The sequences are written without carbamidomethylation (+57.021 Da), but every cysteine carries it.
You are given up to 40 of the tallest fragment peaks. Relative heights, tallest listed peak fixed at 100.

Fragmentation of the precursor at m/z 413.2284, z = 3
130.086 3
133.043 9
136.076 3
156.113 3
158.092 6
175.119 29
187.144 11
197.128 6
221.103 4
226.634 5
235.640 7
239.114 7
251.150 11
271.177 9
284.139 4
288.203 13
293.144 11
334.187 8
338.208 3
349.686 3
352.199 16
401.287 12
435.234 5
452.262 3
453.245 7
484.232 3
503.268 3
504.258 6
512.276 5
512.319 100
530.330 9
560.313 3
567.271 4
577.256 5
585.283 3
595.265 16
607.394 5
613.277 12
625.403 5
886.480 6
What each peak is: [(175.12, "y1"), (288.20, "y2"), (401.29, "y3"), (512.32, "y4"), (625.40, "y5"), (886.48, "y7"), (512.28, "y8++"), (352.20, "b3"), (453.25, "b4"), (613.28, "b5"), (158.09, "y1-NH3"), (271.18, "y2-NH3"), (607.39, "y5-H2O"), (503.27, "y8-H2O++"), (197.13, "b2-H2O"), (334.19, "b3-H2O"), (435.23, "b4-H2O"), (595.27, "b5-H2O"), (187.14, "a2"), (585.28, "a5"), (221.10, "internal HT-H2O"), (239.11, "internal HT"), (251.15, "internal LH"), (338.21, "internal LE(-18.01)L"), (133.04, "imm(C(cam))")]
Likeliest peptide: TLHTCLE(-18.01)LLR
Match confidence: medium, 80%
Other contenders: none of these, very low, 20%
Precursor neutral mass: 1236.663 Da

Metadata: Species: Homo sapiens. Crosslinking mass spectrometry of purified recombinant human MRE11-RAD50-NBS1 (MRN) complex bound to DNA in the presence of ATM, to support cryo-EM structural models of DNA end sensing. One crosslinked gel sample was injected twice with two stepped collision energy settings. Sample details: material: purified recombinant MRN complex with ATM and DNA; strain: Expi293F (expression host); treatment: BS3 crosslinking with 80 bp dsDNA, ATP and ATM; extract: in-gel trypsin digest. The protease here was trypsin. Instrument for these spectra: Orbitrap Exploris 480. The peak lists were processed by MaxQuant, which moves fragments of known charge to their 1+ m/z.